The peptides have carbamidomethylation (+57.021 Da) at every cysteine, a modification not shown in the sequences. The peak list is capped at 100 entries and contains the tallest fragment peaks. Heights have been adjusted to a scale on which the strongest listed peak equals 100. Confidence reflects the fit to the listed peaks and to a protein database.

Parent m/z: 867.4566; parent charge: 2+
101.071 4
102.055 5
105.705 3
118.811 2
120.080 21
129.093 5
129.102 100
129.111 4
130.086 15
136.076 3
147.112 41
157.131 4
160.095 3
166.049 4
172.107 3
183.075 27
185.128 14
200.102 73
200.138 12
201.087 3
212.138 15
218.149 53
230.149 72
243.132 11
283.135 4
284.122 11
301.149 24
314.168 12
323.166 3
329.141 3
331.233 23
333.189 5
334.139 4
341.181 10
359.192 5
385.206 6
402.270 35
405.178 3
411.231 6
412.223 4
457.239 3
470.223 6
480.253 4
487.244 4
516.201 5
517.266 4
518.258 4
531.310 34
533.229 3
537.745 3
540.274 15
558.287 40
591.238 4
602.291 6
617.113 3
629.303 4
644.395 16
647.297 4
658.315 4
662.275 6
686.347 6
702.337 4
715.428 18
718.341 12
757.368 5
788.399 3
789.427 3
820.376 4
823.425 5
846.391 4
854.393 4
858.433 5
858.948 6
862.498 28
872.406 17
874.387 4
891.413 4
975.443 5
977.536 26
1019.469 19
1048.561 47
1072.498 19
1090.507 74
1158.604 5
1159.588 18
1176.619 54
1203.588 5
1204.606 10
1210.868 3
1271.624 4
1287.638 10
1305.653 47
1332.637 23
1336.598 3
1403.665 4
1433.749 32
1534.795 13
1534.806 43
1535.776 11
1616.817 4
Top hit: AQTKEQADFAIEALAK
Conf.: very strong
Modifications: none
Elemental formula: C76H124N20O26
Explained intensity: 87%
Cleavages seen: 14 of 15
Measured neutral mass: 1732.899 Da
Order taken from the database: A1-Q2
Ion assignments:
101.071 → Imm-Q
102.055 → Imm-E
120.080 → Imm-F
129.102 → y(1)-H2O
130.086 → y(1)-NH3
147.112 → y(1)
157.131 → int. AI-CO
172.107 → a(2)
183.075 → b(2)-NH3
185.128 → int. AI
200.102 → b(2)
200.138 → y(2)-H2O
201.087 → int. EA
212.138 → int. TK-H2O
218.149 → y(2)
230.149 → int. TK
243.132 → int. IE
283.135 → b(3)-H2O
284.122 → b(3)-NH3
301.149 → b(3)
314.168 → int. AIE
329.141 → int. EQA
331.233 → y(3)
334.139 → int. ADF
341.181 → int. TKE-H2O
359.192 → int. TKE
385.206 → int. AIEA
402.270 → y(4)
411.231 → b(4)-H2O
412.223 → b(4)-NH3
457.239 → int. KEQA
531.310 → y(5)
540.274 → b(5)-H2O
558.287 → b(5)
644.395 → y(6)
658.315 → b(12)-NH3++
686.347 → b(6)
702.337 → b(13)++
715.428 → y(7)
823.425 → y(15)-NH3++
854.393 → b(8)-H2O
858.948 → p-NH3++
862.498 → y(8)
872.406 → b(8)
977.536 → y(9)
1019.469 → b(9)
1048.561 → y(10)
1072.498 → b(10)-H2O
1090.507 → b(10)
1158.604 → y(11)-H2O
1159.588 → y(11)-NH3
1176.619 → y(11)
1203.588 → b(11)
1287.638 → y(12)-H2O
1305.653 → y(12)
1332.637 → b(12)
1403.665 → b(13)
1433.749 → y(13)
1534.806 → y(14)

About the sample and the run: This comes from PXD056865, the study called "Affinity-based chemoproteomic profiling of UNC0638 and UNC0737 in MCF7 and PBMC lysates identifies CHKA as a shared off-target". Species: Homo sapiens. Sample conditions: strain: peripheral blood mononuclear cells; material: whole cell lysate; extract: affinity pull-down on immobilised UNC0965 (biotinylated UNC0638). Digested with trypsin. Acquisition instrument: Q Exactive. Where isotope peaks gave a fragment's charge, it was converted to its singly charged m/z.